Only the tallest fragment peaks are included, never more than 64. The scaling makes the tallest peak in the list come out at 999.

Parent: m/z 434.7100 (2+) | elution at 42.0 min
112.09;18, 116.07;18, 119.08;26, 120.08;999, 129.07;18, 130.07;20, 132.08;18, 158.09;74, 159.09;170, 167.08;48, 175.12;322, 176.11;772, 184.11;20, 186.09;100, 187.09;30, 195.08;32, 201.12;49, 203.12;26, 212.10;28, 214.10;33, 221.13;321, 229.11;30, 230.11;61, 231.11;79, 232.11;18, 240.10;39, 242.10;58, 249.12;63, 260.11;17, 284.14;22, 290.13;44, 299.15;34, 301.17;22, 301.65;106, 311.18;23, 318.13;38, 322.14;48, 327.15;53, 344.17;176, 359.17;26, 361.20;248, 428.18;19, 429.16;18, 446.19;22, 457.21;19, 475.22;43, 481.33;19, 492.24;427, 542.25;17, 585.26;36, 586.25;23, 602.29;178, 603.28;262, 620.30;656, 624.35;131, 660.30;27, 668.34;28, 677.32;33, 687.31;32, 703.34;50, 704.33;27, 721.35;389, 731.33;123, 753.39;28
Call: FTQMWR
Confidence: good, 90%
Modifications: none
Bond coverage: 5 of 5
From protein: Amine oxidase [copper-containing] 2 (AOC2, O75106)
Taxon: Homo sapiens
Peak labels: 112.09 is R-NH3 immonium, 120.08 is F immonium, 158.09 is y1-NH3, 159.09 is W immonium, 175.12 is y1, 212.10 is int(TQ-H2O), 221.13 is a2, 230.11 is int(TQ), 231.11 is b2-H2O, 232.11 is int(QM-CO), 249.12 is b2, 260.11 is int(QM), 290.13 is int(MW-CO), 318.13 is int(MW), 344.17 is y2-NH3, 359.17 is b3-H2O, 361.20 is y2, 446.19 is int(QMW), 475.22 is y3-NH3, 492.24 is y3, 602.29 is y4-H2O, 603.28 is y4-NH3, 620.30 is y4, 703.34 is y5-H2O, 704.33 is y5-NH3, 721.35 is y5

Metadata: Organism of origin: Homo sapiens. Fragmentation technique: HCD.